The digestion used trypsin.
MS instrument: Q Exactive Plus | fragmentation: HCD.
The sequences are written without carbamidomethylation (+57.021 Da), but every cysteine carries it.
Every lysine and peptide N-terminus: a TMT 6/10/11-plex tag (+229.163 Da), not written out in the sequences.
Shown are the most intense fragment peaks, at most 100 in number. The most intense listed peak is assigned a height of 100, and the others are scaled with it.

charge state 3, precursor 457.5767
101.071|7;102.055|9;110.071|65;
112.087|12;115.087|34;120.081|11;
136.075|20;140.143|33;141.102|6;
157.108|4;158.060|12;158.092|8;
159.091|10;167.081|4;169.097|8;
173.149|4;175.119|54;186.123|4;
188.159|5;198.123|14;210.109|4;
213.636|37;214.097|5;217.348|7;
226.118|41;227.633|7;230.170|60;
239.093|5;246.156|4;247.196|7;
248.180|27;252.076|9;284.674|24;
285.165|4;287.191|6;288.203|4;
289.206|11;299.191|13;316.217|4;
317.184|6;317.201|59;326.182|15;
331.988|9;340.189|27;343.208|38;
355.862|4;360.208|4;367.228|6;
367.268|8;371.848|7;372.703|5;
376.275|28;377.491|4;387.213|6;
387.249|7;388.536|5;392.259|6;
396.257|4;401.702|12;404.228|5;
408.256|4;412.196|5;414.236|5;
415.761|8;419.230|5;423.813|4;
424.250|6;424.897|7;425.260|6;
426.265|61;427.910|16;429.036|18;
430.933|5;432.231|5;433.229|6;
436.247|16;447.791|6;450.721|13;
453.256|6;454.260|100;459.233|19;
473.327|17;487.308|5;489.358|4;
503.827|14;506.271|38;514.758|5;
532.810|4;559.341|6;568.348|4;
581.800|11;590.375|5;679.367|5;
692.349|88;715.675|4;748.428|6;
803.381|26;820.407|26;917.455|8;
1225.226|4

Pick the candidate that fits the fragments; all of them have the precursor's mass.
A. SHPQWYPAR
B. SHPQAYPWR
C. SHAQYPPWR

A fits best.

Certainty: confident
Fragment ions: 175.119: y1, 246.156: y2, 343.208: y3, 506.271: y4, 692.349: y5, 820.407: y6, 917.455: y7, 459.233: y7(2+), 317.201: b1, 454.260: b2, 227.633: b2(2+), 679.367: b4, 340.189: b4(2+), 433.229: b5(2+), 514.758: b6(2+), 157.108: y1-H2O, 158.092: y1-NH3, 326.182: y3-NH3, 803.381: y6-NH3, 450.721: y7-NH3(2+), 436.247: b2-H2O, 289.206: a1, 426.265: a2, 141.102: internal-PA-CO, 169.097: internal-PA, 198.123: internal-PQ-CO, 226.118: internal-PQ, 412.196: internal-PQW, 101.071: imm. Q, 110.071: imm. H, 112.087: imm. R-NH3, 136.075: imm. Y, 159.091: imm. W, 230.170: cleaved tag